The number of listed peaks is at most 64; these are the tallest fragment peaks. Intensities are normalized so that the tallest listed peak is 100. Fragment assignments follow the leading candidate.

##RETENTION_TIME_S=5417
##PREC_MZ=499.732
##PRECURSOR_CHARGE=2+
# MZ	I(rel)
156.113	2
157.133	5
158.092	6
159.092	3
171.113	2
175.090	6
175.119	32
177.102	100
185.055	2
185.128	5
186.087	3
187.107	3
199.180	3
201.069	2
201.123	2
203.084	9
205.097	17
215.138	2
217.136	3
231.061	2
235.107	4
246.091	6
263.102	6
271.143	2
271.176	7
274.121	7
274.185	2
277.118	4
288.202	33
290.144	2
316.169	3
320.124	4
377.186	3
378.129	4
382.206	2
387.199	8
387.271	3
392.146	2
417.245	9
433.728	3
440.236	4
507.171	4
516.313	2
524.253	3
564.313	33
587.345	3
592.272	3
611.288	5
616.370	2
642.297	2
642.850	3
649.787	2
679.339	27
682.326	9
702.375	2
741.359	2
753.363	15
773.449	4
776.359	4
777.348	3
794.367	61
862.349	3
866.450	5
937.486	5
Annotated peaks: 175.12 = y1 +R, 288.20 = y2 +L, 417.25 = y3 +E, 564.31 = y4 +F, 679.34 = y5 +D, 794.37 = y6 +D, 205.10 = b2 +GF, 320.12 = b3 +D, 158.09 = y1-NH3, 271.18 = y2-NH3, 776.36 = y6-H2O, 177.10 = a2, 231.06 = internal DD, 235.11 = internal FD-CO, 263.10 = internal FD, 277.12 = internal FE, 378.13 = internal FDD, 392.15 = internal DFE, 507.17 = internal DDFE
What it could be:
  GFDDFELR (prob. 99%)
Modifications: none
Formula: C45H63N11O15
Bonds covered: 6 of 7
Organism: Ruegeria pomeroyi
Measured neutral mass: 997.449 Da

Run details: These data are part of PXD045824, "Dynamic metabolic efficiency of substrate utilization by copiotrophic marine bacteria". The study's record names Alteromonas macleodii and Ruegeria pomeroyi DSS-3. Conditions of this sample: strain: DSS-3; material: cells; medium: acetate. Enzyme: trypsin. Tandem mass spectra were obtained on Orbitrap Fusion.